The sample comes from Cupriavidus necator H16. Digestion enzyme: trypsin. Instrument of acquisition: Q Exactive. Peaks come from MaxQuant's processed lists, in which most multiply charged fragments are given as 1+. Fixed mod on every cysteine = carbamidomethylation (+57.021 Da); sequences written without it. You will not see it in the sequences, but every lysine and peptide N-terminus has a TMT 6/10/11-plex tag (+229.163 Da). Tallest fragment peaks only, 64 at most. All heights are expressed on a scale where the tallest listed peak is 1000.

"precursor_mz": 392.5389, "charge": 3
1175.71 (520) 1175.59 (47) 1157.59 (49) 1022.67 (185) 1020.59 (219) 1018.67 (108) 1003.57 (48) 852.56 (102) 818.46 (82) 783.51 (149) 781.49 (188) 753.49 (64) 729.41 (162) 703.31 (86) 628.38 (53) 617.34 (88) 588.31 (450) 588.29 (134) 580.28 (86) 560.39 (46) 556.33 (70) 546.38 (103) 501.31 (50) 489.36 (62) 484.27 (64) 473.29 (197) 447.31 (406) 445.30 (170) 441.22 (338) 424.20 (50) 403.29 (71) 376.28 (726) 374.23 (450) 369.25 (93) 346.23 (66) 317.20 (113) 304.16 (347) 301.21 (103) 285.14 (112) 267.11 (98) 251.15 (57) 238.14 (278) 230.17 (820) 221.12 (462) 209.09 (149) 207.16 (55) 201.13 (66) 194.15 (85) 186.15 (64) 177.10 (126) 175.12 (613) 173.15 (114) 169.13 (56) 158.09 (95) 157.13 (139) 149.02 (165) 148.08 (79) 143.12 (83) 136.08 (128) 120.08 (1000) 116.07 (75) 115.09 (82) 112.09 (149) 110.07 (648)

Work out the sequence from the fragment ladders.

The 3+ precursor at m/z 392.5389 corresponds to a neutral mass of 1174.595 Da.

y ions, from the C-terminus, starting at water plus a proton (19.018):
y1 175.12: +156.10 = R
y2 304.16: +129.04 = E
y3 441.22: +137.06 = H
y4 588.29: +147.07 = F
Difference between MH+ and the last y ion: 587.31 = a gap that this step does not resolve

Take a proton (1.007) as the start and read the b series from the N-terminus:
b1 317.20: +316.19 = S with the terminal +229.16
b2 374.23: +57.03 = G
b3 473.29: +99.06 = V

Across the two ladders, b 473.29 to the complement of y 588.29: 115.03 = D

The matching peptide is SGVDFHER; 1174.593 Da is its calculated mass.

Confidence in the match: very strong, 99%
Peak assignments: 175.12 y1; 304.16 y2; 441.22 y3; 221.12 y3++; 588.29 y4; 317.20 b1; 374.23 b2; 473.29 b3; 158.09 y1-NH3; 424.20 y3-NH3; 346.23 a2; 445.30 a3; 267.11 HE internal; 285.14 FH internal; 110.07 imm(H); 112.09 imm(R-NH3); 120.08 imm(F); 230.17 tag ion